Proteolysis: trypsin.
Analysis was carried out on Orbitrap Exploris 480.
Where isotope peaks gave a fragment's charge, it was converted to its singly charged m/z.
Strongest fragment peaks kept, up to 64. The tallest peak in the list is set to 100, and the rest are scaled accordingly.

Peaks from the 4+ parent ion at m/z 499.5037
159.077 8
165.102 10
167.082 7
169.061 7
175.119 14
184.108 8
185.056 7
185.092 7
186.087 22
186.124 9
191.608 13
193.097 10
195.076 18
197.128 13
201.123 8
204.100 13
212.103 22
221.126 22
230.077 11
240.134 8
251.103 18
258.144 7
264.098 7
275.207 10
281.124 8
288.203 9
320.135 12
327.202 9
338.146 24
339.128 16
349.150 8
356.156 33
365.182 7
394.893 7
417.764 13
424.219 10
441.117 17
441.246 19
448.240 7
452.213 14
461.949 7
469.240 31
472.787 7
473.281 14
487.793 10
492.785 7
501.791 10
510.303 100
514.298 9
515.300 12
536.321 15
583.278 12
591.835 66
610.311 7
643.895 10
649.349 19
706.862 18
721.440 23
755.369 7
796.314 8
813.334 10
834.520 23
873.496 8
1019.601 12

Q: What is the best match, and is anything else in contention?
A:
* NPSGINDDYGQLK[+57.0215]NFKK: 90%

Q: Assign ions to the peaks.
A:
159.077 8 ?
165.102 10 ?
167.082 7 PS-H2O internal
169.061 7 ?
175.119 14 ?
184.108 8 a(2)
185.056 7 ?
185.092 7 PS internal
186.087 22 GQ internal
186.124 9 ?
191.608 13 ?
193.097 10 ?
195.076 18 b(2)-NH3
197.128 13 ?
201.123 8 ?
204.100 13 ?
212.103 22 b(2)
221.126 22 ?
230.077 11 ND internal
240.134 8 SGI-H2O internal
251.103 18 ?
258.144 7 SGI internal
264.098 7 ?
275.207 10 y(2)
281.124 8 b(3)-H2O
288.203 9 ?
320.135 12 ?
327.202 9 ?
338.146 24 b(4)-H2O
339.128 16 b(4)-NH3
349.150 8 YGQ internal
356.156 33 b(4)
365.182 7 ?
394.893 7 y(9)^3
417.764 13 y(6)^2
424.219 10 ?
441.117 17 ?
441.246 19 a(5)
448.240 7 ?
452.213 14 b(5)-NH3
461.949 7 ?
469.240 31 b(5)
472.787 7 ?
473.281 14 y(7)-NH3^2
487.793 10 ?
492.785 7 ?
501.791 10 y(8)-NH3^2
510.303 100 y(8)^2
514.298 9 ?
515.300 12 ?
536.321 15 y(4)
583.278 12 b(6)
591.835 66 y(9)^2
610.311 7 ?
643.895 10 ?
649.349 19 y(10)^2
706.862 18 y(11)^2
721.440 23 y(5)
755.369 7 y(12)-NH3^2
796.314 8 b(8)-NH3
813.334 10 b(8)
834.520 23 y(6)
873.496 8 ?
1019.601 12 y(8)